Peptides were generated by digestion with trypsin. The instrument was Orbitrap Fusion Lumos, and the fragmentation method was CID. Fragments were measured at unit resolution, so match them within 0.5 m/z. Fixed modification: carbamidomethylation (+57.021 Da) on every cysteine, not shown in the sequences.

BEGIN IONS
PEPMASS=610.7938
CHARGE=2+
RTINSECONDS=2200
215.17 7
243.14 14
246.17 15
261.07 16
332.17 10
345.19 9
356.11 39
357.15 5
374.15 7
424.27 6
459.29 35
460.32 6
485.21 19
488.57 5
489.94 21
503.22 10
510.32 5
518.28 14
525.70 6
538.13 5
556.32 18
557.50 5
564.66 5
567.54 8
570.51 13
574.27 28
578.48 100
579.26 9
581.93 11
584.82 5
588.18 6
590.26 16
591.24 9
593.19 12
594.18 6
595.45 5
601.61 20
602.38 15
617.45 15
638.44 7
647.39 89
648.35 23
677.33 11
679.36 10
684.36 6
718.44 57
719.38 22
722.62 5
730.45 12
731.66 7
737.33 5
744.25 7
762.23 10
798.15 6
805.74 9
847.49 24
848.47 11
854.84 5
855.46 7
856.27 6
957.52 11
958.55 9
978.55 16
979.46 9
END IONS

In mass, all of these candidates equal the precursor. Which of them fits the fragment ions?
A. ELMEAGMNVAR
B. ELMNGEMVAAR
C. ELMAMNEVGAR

Candidate A: ELMEAGMNVAR. Count of matched b and y ions: 15 for A, 9 for B and 7 for C.

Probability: 99%
Peak assignments: y2 246.17 | y3 345.19 | y4 459.29 | y5 590.26 | y6 647.39 | y7 718.44 | y8 847.49 | y8²⁺ 424.27 | y9 978.55 | y9²⁺ 489.94 | b2 243.14 | b3 374.15 | b4 503.22 | b5 574.27 | b7 762.23 | b3-H2O 356.11 | b4-H2O 485.21 | b5-H2O 556.32 | b7-H2O 744.25 | b9-H2O 957.52 | a2 215.17 | y4+i 460.32 | b5-H2O+i 557.50 | y6+i 648.35 | y7+i 719.38 | y8+i 848.47 | y9+i 979.46